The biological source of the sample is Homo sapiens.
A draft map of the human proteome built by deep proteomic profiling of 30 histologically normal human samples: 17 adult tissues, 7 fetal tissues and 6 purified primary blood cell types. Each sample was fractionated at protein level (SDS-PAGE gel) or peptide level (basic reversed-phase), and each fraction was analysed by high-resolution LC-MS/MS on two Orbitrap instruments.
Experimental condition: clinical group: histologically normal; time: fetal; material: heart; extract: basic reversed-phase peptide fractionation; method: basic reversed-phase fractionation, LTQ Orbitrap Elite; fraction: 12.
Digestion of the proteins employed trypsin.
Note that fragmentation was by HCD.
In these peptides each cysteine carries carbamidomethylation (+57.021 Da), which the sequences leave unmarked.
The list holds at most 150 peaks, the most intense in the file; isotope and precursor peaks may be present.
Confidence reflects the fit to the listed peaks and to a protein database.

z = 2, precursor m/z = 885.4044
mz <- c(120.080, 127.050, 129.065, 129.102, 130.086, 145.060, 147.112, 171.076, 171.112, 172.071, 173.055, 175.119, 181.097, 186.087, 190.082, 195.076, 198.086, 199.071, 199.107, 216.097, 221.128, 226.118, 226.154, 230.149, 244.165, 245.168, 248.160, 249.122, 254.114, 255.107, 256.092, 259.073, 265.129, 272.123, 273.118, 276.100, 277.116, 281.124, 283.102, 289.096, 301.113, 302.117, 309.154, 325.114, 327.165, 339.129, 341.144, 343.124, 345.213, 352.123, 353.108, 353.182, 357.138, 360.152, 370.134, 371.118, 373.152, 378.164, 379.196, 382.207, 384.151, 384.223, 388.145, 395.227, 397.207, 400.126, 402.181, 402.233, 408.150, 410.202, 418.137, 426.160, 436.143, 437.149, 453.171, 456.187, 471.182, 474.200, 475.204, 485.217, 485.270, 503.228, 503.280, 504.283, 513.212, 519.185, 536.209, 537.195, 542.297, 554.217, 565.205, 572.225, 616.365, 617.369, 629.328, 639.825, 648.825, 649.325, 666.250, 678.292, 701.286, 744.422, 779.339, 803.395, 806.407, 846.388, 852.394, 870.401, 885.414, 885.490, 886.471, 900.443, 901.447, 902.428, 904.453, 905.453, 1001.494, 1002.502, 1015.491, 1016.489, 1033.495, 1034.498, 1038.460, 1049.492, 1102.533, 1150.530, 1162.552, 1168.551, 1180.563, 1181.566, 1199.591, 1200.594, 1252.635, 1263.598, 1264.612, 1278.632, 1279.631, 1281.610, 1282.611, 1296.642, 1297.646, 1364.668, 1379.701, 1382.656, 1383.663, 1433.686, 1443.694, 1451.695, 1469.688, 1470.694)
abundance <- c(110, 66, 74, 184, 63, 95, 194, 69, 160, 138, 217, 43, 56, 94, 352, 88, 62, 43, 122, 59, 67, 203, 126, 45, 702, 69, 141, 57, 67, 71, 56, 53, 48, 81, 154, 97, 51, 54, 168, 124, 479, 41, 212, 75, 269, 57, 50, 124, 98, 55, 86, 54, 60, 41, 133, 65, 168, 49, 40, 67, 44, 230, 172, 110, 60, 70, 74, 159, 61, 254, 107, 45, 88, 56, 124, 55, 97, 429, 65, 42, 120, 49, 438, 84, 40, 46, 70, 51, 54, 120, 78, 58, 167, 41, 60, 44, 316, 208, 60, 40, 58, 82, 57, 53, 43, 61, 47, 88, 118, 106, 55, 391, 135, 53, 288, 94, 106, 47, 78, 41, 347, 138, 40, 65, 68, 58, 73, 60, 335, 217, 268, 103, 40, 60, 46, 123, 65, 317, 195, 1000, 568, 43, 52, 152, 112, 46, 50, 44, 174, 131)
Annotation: 147.11 -> y1 +K, 244.17 -> y2 +P, 345.21 -> y3 +T, 402.23 -> y4 +G, 503.28 -> y5 +T, 616.37 -> y6 +I, 744.42 -> y7 +Q, 904.45 -> y8 +C, 1033.50 -> y9 +E, 1180.56 -> y10 +F, 1281.61 -> y11 +T, 1382.66 -> y12 +T, 1469.69 -> y13 +S, 173.06 -> b2 +N[+0.9840]G, 301.11 -> b3 +Q, 388.15 -> b4 +S, 129.10 -> y1-H2O, 130.09 -> y1-NH3, 226.15 -> y2-H2O, 384.22 -> y4-H2O, 485.27 -> y5-H2O, 1015.49 -> y9-H2O, 1162.55 -> y10-H2O, 1263.60 -> y11-H2O, 283.10 -> b3-H2O, 370.13 -> b4-H2O, 371.12 -> b4-NH3, 471.18 -> b5-H2O, 572.23 -> b6-H2O, 145.06 -> a2, 273.12 -> a3, 360.15 -> a4, 171.11 -> internal-TP-CO, 181.10 -> internal-TP-H2O, 186.09 -> internal-GQ, 198.09 -> internal-QS-H2O, 199.11 -> internal-TP, 216.10 -> internal-QS, 221.13 -> internal-TF-CO, 249.12 -> internal-TF, 277.12 -> internal-FE, 289.10 -> internal-CQ, 378.16 -> internal-TFE, 400.13 -> internal-ECQ-H2O, 402.18 -> internal-CQI, 418.14 -> internal-ECQ, 437.15 -> internal-FEC, 503.23 -> internal-CQIT, 565.21 -> internal-FECQ, 120.08 -> imm F, 245.17 -> y2 M+1, 302.12 -> b3 M+1, 504.28 -> y5 M+1, 617.37 -> y6 M+1, 905.45 -> y8 M+1, 1016.49 -> y9-H2O M+1, 1034.50 -> y9 M+1, 1181.57 -> y10 M+1, 1264.61 -> y11-H2O M+1, 1282.61 -> y11 M+1, 1383.66 -> y12 M+1, 1470.69 -> y13 M+1
Top hit: N[+0.9840]GQSTTFECQITGTPK (prob. 95%); alternatively NGQ[+0.9840]STTFECQITGTPK (prob. 5%)
Positional isomers that this scan does not fully resolve.
Modifications: deamidation on N1
Chemical formula: C73H116N20O29S
Precursor error: +0.3 ppm
Intensity explained: 47%
Source protein: Titin (TTN, Q8WZ42)
Observed mass: 1768.794 Da
Order not fixed by the main ion series: N1-G2